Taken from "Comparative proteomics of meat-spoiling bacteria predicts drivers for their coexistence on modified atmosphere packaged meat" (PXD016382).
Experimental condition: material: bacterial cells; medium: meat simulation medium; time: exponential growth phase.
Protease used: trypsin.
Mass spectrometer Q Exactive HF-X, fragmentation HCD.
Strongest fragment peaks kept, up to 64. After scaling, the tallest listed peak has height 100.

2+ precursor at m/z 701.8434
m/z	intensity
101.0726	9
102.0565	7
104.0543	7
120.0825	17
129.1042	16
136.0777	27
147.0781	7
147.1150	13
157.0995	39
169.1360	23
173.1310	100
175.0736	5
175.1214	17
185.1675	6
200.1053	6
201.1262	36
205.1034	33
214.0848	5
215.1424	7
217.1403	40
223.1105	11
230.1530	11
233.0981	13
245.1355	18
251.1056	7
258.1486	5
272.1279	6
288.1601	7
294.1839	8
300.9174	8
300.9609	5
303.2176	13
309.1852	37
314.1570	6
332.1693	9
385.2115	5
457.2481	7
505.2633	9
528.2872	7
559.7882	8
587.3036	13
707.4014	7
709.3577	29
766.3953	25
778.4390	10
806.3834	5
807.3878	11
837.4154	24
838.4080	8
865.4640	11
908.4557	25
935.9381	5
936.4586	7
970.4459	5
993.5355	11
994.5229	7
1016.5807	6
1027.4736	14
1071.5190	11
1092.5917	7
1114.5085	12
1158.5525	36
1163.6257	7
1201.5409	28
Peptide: IMSYAQGFAQMR
Probability correct: 50%
Also possible: LMSYAQGFAQMR (prob. 50%)
These differ only by I and L, which have the same mass.
Marked peaks for the leading candidate: immonium Q (101.0726), immonium M (104.0543), immonium F (120.0825), immonium Y (136.0777), y1 (175.1214), a2 (217.1403), b2 (245.1355), b3-H2O (314.1570), b3 (332.1693), y4 (505.2633), y6 (709.3577), y7 (837.4154), y8 (908.4557), y9 (1071.5190), y10 (1158.5525)